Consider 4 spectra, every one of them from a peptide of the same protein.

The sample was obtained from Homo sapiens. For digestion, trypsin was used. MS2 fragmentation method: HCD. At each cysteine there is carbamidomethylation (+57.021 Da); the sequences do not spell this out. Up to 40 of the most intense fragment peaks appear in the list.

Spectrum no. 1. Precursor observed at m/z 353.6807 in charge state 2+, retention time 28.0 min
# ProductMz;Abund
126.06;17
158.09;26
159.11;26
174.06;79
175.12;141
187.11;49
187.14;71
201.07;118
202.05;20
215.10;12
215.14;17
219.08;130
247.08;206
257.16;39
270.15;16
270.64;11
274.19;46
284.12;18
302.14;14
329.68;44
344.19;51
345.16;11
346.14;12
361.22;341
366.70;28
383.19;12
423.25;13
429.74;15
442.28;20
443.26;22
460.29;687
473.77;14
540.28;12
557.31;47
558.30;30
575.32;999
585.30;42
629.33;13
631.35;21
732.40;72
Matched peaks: 175.12 y1 | 274.19 y2 | 361.22 y3 | 460.29 y4 | 575.32 y5 | 247.08 b2 | 346.14 b3 | 158.09 y1-NH3 | 257.16 y2-NH3 | 344.19 y3-NH3 | 442.28 y4-H2O | 443.26 y4-NH3 | 557.31 y5-H2O | 219.08 a2 | 159.11 VS-CO internal | 187.11 VS internal | 215.10 DV internal | 284.12 DVS-H2O internal | 302.14 DVS internal
Best hit: MDVSVR
Probability: 0.99

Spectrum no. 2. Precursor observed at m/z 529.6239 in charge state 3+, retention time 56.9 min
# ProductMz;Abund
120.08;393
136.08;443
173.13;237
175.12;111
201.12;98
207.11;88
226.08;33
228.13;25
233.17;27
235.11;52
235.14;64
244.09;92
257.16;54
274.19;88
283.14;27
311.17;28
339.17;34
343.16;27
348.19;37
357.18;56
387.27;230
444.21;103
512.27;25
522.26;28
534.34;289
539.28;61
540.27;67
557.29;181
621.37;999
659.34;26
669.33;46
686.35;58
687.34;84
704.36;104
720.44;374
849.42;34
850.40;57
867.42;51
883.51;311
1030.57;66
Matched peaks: 175.12 y1 | 274.19 y2 | 387.27 y3 | 534.34 y4 | 621.37 y5 | 720.44 y6 | 883.51 y7 | 1030.57 y8 | 201.12 b2 | 444.21 b4 | 557.29 b5 | 704.36 b6 | 867.42 b7 | 257.16 y2-NH3 | 539.28 b5-H2O | 540.27 b5-NH3 | 686.35 b6-H2O | 687.34 b6-NH3 | 849.42 b7-H2O | 850.40 b7-NH3 | 173.13 a2 | 207.11 SF-CO internal | 226.08 EN-H2O internal | 228.13 NI internal | 235.11 SF internal | 244.09 EN internal | 339.17 ENI-H2O internal | 343.16 VEN internal | 348.19 SFI internal | 357.18 ENI internal | 120.08 imm F | 136.08 imm Y
Best hit: TVENIFYVSFIVR
Probability: 0.99

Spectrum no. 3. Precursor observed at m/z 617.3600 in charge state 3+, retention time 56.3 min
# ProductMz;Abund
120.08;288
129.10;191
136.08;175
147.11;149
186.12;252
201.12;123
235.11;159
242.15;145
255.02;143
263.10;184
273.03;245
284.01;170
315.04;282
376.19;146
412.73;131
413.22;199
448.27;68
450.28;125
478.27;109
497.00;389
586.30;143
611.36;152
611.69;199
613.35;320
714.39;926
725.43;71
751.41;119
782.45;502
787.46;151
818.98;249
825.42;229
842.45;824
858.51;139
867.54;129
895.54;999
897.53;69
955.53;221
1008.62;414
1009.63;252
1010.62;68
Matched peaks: 147.11 y1 | 450.28 y3 | 613.35 y4 | 714.39 y5 | 842.45 y6 | 955.53 y7 | 478.27 y7++ | 818.98 y13++ | 725.43 b6 | 782.45 b7 | 895.54 b8 | 448.27 b8++ | 1008.62 b9 | 129.10 y1-H2O | 825.42 y6-NH3 | 412.73 y6-H2O++ | 413.22 y6-NH3++ | 186.12 a2 | 867.54 a8 | 611.36 precursor-H2O+++ | 611.69 precursor-NH3+++ | 242.15 LQ internal | 120.08 imm F | 136.08 imm Y
Best hit: NVERILGLLQTYFRK
Probability: 0.99

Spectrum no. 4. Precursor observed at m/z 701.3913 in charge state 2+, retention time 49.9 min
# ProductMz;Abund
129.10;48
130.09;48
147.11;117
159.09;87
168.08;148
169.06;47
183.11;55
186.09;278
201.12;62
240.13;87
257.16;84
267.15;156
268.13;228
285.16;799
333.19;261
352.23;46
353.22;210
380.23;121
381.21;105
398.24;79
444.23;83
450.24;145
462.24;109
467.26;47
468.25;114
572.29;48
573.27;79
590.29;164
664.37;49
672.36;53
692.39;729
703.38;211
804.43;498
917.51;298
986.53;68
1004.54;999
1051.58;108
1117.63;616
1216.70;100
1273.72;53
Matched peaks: 147.11 y1 | 333.19 y2 | 462.24 y3 | 590.29 y4 | 703.38 y5 | 804.43 y6 | 917.51 y7 | 1004.54 y8 | 1117.63 y9 | 1216.70 y10 | 1273.72 y11 | 186.09 b2 | 285.16 b3 | 398.24 b4 | 129.10 y1-H2O | 130.09 y1-NH3 | 444.23 y3-H2O | 572.29 y4-H2O | 573.27 y4-NH3 | 986.53 y8-H2O | 168.08 b2-H2O | 169.06 b2-NH3 | 267.15 b3-H2O | 268.13 b3-NH3 | 380.23 b4-H2O | 381.21 b4-NH3 | 467.26 b5-H2O | 468.25 b5-NH3 | 1051.58 b10-H2O | 257.16 a3 | 692.39 precursor-H2O++ | 183.11 IS-H2O internal | 201.12 IS internal | 159.09 imm W
Best hit: QGVISLTLQEWK
Probability: 0.99

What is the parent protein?
EP300-interacting inhibitor of differentiation 3 (EID3, Q8N140).

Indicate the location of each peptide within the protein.
MDVSVR (3-8), NVERILGLLQTYFRK (220-234), TVENIFYVSFIVR (255-267), QGVISLTLQEWK (304-315).

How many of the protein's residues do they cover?
46 of its 333 residues (14%).